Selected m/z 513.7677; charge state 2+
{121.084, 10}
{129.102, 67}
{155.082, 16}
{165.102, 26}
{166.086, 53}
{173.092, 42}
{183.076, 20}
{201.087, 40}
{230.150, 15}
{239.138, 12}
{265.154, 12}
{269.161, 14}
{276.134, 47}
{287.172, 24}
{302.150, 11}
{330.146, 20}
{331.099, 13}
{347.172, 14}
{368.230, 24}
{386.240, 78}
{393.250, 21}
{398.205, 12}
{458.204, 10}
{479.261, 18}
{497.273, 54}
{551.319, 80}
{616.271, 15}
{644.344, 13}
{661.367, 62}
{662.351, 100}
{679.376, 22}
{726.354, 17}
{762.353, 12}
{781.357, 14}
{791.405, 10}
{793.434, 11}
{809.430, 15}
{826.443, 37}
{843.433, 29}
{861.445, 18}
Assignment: EAFQGTKVF
Probability correct: 99%
PTMs: none
Molecular formula: C48H71N11O14
Calculated mass: 1025.5182 Da
Explained intensity: 70%
Bonds covered: 6 of 8
Organism: Homo sapiens
Observed mass: 1025.521 Da
Annotated peaks:
{121.084, 10} "unknown"
{129.102, 67} "unknown"
{155.082, 16} "unknown"
{165.102, 26} "unknown"
{166.086, 53} "y(1)"
{173.092, 42} "a(2)"
{183.076, 20} "b(2)-H2O"
{201.087, 40} "b(2)"
{230.150, 15} "internal-TK"
{239.138, 12} "y(4)-NH3^2"
{265.154, 12} "y(2)"
{269.161, 14} "internal-GTK-H2O"
{276.134, 47} "internal-FQ"
{287.172, 24} "internal-GTK"
{302.150, 11} "unknown"
{330.146, 20} "b(3)-H2O"
{331.099, 13} "unknown"
{347.172, 14} "internal-AFQ"
{368.230, 24} "unknown"
{386.240, 78} "internal-GTKV"
{393.250, 21} "y(3)"
{398.205, 12} "unknown"
{458.204, 10} "b(4)-H2O"
{479.261, 18} "unknown"
{497.273, 54} "unknown"
{551.319, 80} "y(5)"
{616.271, 15} "b(6)-H2O"
{644.344, 13} "unknown"
{661.367, 62} "y(6)-H2O"
{662.351, 100} "y(6)-NH3"
{679.376, 22} "y(6)"
{726.354, 17} "unknown"
{762.353, 12} "unknown"
{781.357, 14} "unknown"
{791.405, 10} "unknown"
{793.434, 11} "unknown"
{809.430, 15} "unknown"
{826.443, 37} "y(7)"
{843.433, 29} "b(8)-H2O"
{861.445, 18} "b(8)"

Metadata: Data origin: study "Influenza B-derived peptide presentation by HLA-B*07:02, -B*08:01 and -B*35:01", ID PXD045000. Sample species: Homo sapiens. The sample: strain: C1R.B*35:01; material: B-lymphoblastoid cells; genotype: transfected with HLA-B*35:01; treatment: uninfected; extract: HLA class I peptides immunopurified with W6/32 antibody; fraction: pool 8. There was no protease digestion in this experiment. The data come from Q Exactive.